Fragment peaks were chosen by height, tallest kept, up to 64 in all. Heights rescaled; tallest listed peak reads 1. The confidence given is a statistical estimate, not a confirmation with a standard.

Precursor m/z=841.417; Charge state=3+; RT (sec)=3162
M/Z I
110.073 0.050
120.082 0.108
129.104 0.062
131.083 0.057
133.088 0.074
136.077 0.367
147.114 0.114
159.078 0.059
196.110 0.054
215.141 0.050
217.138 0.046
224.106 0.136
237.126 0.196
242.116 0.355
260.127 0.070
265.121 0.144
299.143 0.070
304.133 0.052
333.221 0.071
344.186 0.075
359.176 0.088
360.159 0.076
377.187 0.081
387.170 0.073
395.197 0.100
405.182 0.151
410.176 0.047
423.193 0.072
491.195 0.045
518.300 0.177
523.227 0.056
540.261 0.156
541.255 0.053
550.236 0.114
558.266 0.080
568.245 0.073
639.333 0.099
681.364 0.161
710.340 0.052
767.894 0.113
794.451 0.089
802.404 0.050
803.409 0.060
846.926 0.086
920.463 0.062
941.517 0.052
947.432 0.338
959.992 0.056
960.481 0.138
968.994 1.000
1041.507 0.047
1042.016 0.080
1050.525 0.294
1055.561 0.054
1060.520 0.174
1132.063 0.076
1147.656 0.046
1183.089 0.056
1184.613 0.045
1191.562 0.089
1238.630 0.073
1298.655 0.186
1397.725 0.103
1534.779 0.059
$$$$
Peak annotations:
y1: 147.114
y3: 333.221
y5: 518.300
y6: 681.364
y7: 794.451
y8: 941.517
y9: 1055.561
y10: 1184.613
y11: 1298.655
y12: 1397.725
y13: 1534.779
y13²⁺: 767.894
y14²⁺: 803.409
y15²⁺: 846.926
y16²⁺: 920.463
y17²⁺: 968.994
y18²⁺: 1050.525
y19²⁺: 1132.063
b2: 159.078
b3: 260.127
b4: 423.193
y1-H2O: 129.104
y17-H2O²⁺: 959.992
y17-NH3²⁺: 960.481
y18-NH3²⁺: 1042.016
b3-H2O: 242.116
b4-H2O: 405.182
b5-H2O: 568.245
a2: 131.083
a4: 395.197
int(TY-CO): 237.126
int(TY): 265.121
int(PFSAH): 540.261
int(PFSAHV): 639.333
imm. H: 110.073
imm. F: 120.082
imm. Y: 136.077
Candidate peptides: {"GTTYYPFSAHVNENFLYGQSVK": "99%"}
Chemical formula: C117H164N28O35
Share of listed intensity explained: 70%
Measured neutral mass: 2521.229 Da

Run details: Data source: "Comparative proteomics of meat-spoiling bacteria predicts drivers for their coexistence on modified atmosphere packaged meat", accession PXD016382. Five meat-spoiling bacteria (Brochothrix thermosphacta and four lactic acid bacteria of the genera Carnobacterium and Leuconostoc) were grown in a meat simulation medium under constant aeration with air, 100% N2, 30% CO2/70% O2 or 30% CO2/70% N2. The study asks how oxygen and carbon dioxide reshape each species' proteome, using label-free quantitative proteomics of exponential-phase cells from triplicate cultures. Sample details: material: bacterial cells; medium: meat simulation medium; time: exponential growth phase. Digestion was done with trypsin. Setup: Q Exactive HF-X, HCD.